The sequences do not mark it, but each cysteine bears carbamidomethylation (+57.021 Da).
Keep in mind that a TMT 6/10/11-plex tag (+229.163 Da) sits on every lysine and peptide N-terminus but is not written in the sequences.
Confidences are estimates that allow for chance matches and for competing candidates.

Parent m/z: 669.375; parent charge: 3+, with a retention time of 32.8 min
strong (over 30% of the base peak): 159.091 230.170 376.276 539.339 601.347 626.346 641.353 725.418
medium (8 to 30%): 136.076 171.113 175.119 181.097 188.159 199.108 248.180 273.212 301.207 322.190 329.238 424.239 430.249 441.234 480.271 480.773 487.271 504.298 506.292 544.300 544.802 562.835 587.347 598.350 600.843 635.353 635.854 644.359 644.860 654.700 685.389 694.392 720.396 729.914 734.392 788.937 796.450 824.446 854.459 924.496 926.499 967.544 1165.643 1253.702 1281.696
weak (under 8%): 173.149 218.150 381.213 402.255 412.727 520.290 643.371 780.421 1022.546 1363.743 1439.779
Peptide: AEGRPTPTIEWYK (99%)
Mods: only the fixed ones; Elemental formula: C87[13C]8H146N20[15N]2O25; Share of listed intensity explained: 58%; Bonds covered: 10 of 12; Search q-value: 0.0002; Observed mass: 2005.103 Da
Fragment matches:
m/z 136.076: imm Y
m/z 159.091: imm W
m/z 171.113: int(PT-CO)
m/z 181.097: int(PT-H2O)
m/z 199.108: int(PT)
m/z 230.170: intact tag
m/z 273.212: a1
m/z 301.207: b1
m/z 322.190: b4²⁺
m/z 376.276: y1
m/z 402.255: a2
m/z 412.727: b6-NH3²⁺
m/z 430.249: b2
m/z 441.234: int(PTIE)
m/z 487.271: b3
m/z 520.290: b8²⁺
m/z 539.339: y2
m/z 626.346: b4-NH3
m/z 641.353: b10²⁺
m/z 643.371: b4
m/z 725.418: y3
m/z 734.392: b11²⁺
m/z 780.421: y11-NH3²⁺
m/z 788.937: y11²⁺
m/z 824.446: b6-NH3
m/z 854.459: y4
m/z 967.544: y5
m/z 1022.546: b8-NH3
m/z 1165.643: y7
m/z 1253.702: a10
m/z 1281.696: b10
m/z 1363.743: y9

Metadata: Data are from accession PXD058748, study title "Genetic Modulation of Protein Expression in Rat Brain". The sample material stems from Rattus norvegicus. Conditions of this sample: material: whole brain. The enzyme used for digestion was trypsin. Fragmentation was carried out by HCD, with Orbitrap Fusion as the instrument.